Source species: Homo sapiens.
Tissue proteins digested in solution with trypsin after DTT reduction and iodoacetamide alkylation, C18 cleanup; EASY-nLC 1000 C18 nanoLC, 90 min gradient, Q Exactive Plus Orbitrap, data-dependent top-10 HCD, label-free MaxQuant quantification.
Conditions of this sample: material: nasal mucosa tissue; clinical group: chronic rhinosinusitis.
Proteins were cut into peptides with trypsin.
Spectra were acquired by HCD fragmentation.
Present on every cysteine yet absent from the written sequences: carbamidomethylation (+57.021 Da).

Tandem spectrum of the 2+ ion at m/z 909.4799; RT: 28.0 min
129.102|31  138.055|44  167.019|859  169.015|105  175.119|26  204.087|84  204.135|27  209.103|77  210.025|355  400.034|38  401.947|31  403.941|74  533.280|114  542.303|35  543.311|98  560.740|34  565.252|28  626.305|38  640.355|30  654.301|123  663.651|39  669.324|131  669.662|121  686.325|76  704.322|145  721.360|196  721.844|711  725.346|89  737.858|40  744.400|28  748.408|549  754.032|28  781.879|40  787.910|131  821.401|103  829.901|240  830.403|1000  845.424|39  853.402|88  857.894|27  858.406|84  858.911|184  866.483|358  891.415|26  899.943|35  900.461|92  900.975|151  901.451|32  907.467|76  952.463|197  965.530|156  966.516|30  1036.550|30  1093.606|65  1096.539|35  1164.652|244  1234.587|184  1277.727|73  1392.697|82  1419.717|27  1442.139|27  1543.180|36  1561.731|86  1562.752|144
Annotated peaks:
175.119,y1
866.483,y8
1093.606,y10
1164.652,y11
1277.727,y12
787.910,y14++
845.424,y15++
654.301,b5
725.346,b6
853.402,b7
952.463,b8
626.305,a5
900.461,precursor-H2O++
Proposed sequence: KDCHLAQVPSHTVVAR (0.99)
Modified residues: only the fixed ones
Formula: C77H128N26O23S
Theoretical neutral mass: 1816.9366 Da
Precursor error: +4.7 ppm
Explained intensity: 18%
Bonds covered: 8 of 15
Species: Homo sapiens
Termini: one end was not made by the enzyme
Stretches of unproven order: C3-H4, P9-A15